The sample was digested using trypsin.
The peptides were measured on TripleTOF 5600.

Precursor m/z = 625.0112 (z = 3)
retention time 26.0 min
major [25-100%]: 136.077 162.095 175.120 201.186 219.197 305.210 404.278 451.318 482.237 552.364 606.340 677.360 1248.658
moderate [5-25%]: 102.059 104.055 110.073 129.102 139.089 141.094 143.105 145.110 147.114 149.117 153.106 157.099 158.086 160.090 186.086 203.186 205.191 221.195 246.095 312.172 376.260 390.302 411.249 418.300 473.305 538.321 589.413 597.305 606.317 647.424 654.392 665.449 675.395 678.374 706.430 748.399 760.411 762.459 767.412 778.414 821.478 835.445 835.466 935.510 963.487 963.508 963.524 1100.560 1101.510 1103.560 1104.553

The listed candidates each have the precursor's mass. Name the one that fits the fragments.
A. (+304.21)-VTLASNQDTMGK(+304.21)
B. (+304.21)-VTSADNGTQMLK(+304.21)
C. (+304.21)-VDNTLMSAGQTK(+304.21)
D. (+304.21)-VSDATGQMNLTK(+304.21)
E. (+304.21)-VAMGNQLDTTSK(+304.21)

The peptide is (+304.21)-VSDATGQMNLTK(+304.21) (D). In terms of matched b and y ions, the counts are 2 for A, 3 for B, 3 for C, 8 for D and 2 for E.

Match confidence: high
What each peak is: 104.055 [immonium M]; 305.210 [cleaved tag]; 404.278 [b1]; 451.318 [y1]; 473.305 [b2-18]; 552.364 [y2]; 606.340 [b3]; 665.449 [y3]; 760.411 [b5-18]; 762.459 [y4-17]; 778.414 [b5]; 835.445 [b6]; 935.510 [a7]; 963.508 [b7]